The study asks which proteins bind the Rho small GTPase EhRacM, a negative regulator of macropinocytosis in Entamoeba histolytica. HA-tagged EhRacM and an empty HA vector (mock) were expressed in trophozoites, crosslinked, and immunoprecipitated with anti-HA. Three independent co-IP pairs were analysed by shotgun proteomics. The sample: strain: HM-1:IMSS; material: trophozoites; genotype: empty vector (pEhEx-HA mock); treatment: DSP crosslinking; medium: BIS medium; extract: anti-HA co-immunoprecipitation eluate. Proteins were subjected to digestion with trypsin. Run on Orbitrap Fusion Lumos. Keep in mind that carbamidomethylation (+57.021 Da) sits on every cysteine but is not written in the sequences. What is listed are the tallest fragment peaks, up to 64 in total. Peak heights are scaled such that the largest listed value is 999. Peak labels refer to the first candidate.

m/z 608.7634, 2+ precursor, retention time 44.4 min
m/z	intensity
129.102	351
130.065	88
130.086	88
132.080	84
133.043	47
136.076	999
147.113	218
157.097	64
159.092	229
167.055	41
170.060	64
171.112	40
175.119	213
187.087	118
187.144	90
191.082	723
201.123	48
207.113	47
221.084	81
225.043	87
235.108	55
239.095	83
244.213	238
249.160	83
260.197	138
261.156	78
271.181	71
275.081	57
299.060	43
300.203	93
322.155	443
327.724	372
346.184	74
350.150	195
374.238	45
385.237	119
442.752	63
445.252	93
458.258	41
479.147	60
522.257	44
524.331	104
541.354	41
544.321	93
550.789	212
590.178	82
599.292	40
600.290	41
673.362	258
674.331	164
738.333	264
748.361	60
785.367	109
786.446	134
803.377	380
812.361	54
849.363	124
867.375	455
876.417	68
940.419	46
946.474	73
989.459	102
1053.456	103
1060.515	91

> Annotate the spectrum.
147.113 is y1, 260.197 is y2, 522.257 is y4, 738.333 is y6, 867.375 is y7, 1053.456 is y8, 350.150 is b2, 129.102 is y1-18, 130.086 is y1-17, 458.258 is y4-64, 674.331 is y6-64, 803.377 is y7-64, 849.363 is y7-18, 989.459 is y8-64, 322.155 is a2, 479.147 is SEM[+15.9949]D internal, 136.076 is imm. Y, 159.092 is imm. W

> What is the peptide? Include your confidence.
YWESEM[+15.9949]DIK, high

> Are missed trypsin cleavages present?
No.